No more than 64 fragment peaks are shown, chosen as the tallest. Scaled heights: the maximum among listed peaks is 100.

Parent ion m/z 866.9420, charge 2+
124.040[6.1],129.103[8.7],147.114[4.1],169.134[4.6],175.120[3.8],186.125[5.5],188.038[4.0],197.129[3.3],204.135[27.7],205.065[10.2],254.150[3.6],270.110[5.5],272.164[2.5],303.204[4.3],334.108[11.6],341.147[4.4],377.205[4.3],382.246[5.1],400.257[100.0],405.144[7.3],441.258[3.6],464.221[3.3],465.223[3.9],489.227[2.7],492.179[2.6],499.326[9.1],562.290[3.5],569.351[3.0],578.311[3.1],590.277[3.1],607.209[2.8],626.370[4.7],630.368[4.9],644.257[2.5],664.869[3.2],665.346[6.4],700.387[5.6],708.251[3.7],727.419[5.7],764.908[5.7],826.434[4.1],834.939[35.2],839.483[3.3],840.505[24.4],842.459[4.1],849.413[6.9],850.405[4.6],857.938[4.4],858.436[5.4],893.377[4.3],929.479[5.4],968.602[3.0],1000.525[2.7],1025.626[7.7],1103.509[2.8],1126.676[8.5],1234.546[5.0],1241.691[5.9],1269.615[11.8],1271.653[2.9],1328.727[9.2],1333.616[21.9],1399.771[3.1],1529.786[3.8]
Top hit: GM[Oxidation]EASDTGKPIMVPVGK [firm]
PTMs: oxidation on M2 | Chemical formula: C73H125N19O25S2 | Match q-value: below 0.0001 | Protein: ATP synthase subunit beta (atpD, Q72E04) | Species: Nitratidesulfovibrio vulgaris | Precursor neutral mass: 1731.869 Da | Order not fixed by the main ion series: G1-M2, P10-I11
Peak annotations:
147.114 → y1
204.135 → y2
303.204 → y3
400.257 → y4
499.326 → y5
630.368 → y6
840.505 → y8
968.602 → y9
1025.626 → y10
1126.676 → y11
1241.691 → y12
1328.727 → y13
664.869 → y13 2+
1399.771 → y14
700.387 → y14 2+
764.908 → y15 2+
205.065 → b2
334.108 → b3
405.144 → b4
492.179 → b5
607.209 → b6
708.251 → b7
893.377 → b9
1103.509 → b11
1234.546 → b12
1333.616 → b13
129.103 → y1-H2O
186.125 → y2-H2O
382.246 → y4-H2O
270.110 → b3-CH4SO
341.147 → b4-CH4SO
644.257 → b7-CH4SO
1269.615 → b13-CH4SO
834.939 → precursor-CH4SO 2+
857.938 → precursor-H2O 2+
169.134 → internal VP-CO
197.129 → internal VP
254.150 → internal PVG
441.258 → internal PIMV
858.436 → precursor-H2O 2+ 13C

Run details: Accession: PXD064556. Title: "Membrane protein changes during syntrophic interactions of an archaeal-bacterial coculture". Species listed for the study: Nitratidesulfovibrio vulgaris str. Hildenborough and Methanococcus maripaludis S2. Experimental condition: material: whole cells; medium: CCMA medium, anaerobic, 37 °C; time: stationary phase. The sample was digested using trypsin. Instrument: Orbitrap Exploris 480, HCD.